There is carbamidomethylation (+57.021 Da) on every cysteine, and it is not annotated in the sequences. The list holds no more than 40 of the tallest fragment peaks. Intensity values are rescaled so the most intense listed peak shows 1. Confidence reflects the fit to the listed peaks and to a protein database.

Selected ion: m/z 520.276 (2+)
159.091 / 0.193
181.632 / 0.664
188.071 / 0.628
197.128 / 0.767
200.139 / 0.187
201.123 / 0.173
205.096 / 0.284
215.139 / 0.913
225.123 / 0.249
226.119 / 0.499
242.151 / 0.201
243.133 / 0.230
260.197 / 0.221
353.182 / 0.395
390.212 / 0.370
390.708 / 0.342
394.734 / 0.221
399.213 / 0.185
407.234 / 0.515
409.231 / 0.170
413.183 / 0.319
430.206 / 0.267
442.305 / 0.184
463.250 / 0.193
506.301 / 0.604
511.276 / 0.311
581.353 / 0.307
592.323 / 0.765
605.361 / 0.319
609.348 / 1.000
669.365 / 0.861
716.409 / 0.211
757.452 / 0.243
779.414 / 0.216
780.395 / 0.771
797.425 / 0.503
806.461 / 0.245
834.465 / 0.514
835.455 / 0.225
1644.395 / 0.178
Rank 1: EIQYVM(ox)LK, probability 0.99
Molecular formula: C47H78N10O14S; Theoretical neutral mass: 1038.5420 Da; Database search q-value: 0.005; Organism: Saccharomyces cerevisiae; Peptide ends: one end was not made by the enzyme; Order taken from the database: E1-I2, L7-K8
Peak annotations:
260.197	y_2
407.234	y_3
506.301	y_4
669.365	y_5
797.425	y_6
399.213	y_6^2+
243.133	b_2
390.212	y_3-17
442.305	y_4-64
780.395	y_6-17
390.708	y_6-17^2+
225.123	b_2-18
353.182	b_3-18
215.139	a_2
511.276	p-18^2+
242.151	internal-IQ

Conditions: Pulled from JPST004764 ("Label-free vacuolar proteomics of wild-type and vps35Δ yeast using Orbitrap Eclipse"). Sample origin: Saccharomyces cerevisiae. Recorded for this sample: strain: BY4741; material: isolated vacuoles; genotype: wild type; time: stationary phase. Digestion enzyme: trypsin. Fragmentation was carried out by HCD, with Orbitrap Eclipse as the instrument.